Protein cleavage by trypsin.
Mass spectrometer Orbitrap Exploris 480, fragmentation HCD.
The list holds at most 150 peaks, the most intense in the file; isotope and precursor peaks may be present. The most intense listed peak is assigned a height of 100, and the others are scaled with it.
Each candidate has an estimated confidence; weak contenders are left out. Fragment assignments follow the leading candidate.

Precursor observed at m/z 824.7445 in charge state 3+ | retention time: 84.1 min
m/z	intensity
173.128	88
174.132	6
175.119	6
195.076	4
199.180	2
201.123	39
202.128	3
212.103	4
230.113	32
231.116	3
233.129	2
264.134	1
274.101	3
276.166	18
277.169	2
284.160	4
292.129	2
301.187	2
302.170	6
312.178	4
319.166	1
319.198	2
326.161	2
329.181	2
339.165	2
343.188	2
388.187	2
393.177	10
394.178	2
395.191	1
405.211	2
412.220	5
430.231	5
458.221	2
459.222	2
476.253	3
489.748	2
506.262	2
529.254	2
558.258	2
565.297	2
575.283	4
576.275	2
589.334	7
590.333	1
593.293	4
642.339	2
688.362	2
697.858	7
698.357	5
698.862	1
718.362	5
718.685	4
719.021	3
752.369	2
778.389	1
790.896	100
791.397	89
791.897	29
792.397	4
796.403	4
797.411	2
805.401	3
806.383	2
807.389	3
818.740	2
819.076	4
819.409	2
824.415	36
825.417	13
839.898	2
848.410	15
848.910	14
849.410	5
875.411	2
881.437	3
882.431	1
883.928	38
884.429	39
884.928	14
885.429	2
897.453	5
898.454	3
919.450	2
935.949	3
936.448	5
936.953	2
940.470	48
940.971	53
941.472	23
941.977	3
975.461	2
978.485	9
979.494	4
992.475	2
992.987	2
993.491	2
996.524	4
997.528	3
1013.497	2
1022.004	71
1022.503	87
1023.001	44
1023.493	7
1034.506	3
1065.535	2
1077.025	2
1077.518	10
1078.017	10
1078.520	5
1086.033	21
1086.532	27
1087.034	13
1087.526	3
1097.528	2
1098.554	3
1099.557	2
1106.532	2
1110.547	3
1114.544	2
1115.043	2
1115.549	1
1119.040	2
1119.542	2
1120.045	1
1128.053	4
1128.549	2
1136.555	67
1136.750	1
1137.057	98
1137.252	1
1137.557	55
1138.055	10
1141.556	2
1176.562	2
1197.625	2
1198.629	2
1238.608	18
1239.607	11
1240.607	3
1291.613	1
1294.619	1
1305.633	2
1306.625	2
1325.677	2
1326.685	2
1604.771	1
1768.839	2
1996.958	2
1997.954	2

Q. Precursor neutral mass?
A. 2471.212 Da, found by subtracting 1.00728 from the m/z and multiplying the difference by 3.

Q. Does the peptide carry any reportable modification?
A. No reportable modification.

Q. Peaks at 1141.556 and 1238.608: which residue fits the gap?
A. The residue matching the gap of 97.052 is proline (P), residue mass 97.053.

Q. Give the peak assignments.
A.
173.128 a2
174.132 a2 M+1
175.119 y1
201.123 b2
202.128 b2 M+1
230.113 y4-17^2
264.134 int QY-28
276.166 y2
277.169 y2 M+1
284.160 b3-18
292.129 int QY
302.170 b3
329.181 int VTQ
343.188 int WR
388.187 y3-17
393.177 int TQY
394.178 int TQY M+1
405.211 y3
412.220 b4-18
430.231 b4
476.253 int QYLA
489.748 y8^2
506.262 int TQYL
529.254 int ADWR
565.297 a5
575.283 b5-18
589.334 y5
590.333 y5 M+1
593.293 b5
688.362 b6-18
697.858 y11^2
698.357 y11^2 M+1
698.862 y11^2 M+2
790.896 y12^2
791.397 y12^2 M+1
791.897 y12^2 M+2
792.397 y12^2 M+3
796.403 b13^2
818.740 p-18^3
819.076 p-18^3 M+1
819.409 p-18^3 M+2
839.898 y13-17^2
848.410 y13^2
848.910 y13^2 M+1
849.410 y13^2 M+2
875.411 b8-17
881.437 y7
883.928 y14^2
884.429 y14^2 M+1
884.928 y14^2 M+2
885.429 y14^2 M+3
940.470 y15^2
940.971 y15^2 M+1
941.472 y15^2 M+2
941.977 y15^2 M+3
978.485 y8
979.494 y8 M+1
1013.497 y16-17^2
1022.004 y16^2
1022.503 y16^2 M+1
1023.001 y16^2 M+2
1034.506 b17^2
1077.025 y17-18^2
1077.518 y17-17^2
1078.017 y17-17^2 M+1
1078.520 y17-17^2 M+2
1086.033 y17^2
1086.532 y17^2 M+1
1087.034 y17^2 M+2
1087.526 y17^2 M+3
1128.053 y18-17^2
1128.549 y18-17^2 M+1
1136.555 y18^2
1137.057 y18^2 M+1
1137.557 y18^2 M+2
1138.055 y18^2 M+3
1141.556 y9
1238.608 y10
1239.607 y10 M+1
1240.607 y10 M+2

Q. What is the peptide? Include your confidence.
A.
#1 TVTQYLADWRPYPYEIAETR, probability 99%

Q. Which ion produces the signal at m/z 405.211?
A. m/z: 405.211 | Ion: y3 | Description: the last 3 residues (ETR), charge 1+

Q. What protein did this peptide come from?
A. Aminopeptidase N (Pden_4053, A1B9C5), residues 2 to 21.

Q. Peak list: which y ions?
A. y1, y2, y3, y5, y7, y8, y9, y10, y11, y12, y13, y14, y15, y16, y17 and y18.

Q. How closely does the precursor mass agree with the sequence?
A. The error is -0.2 ppm, given a calculated m/z of 824.7447.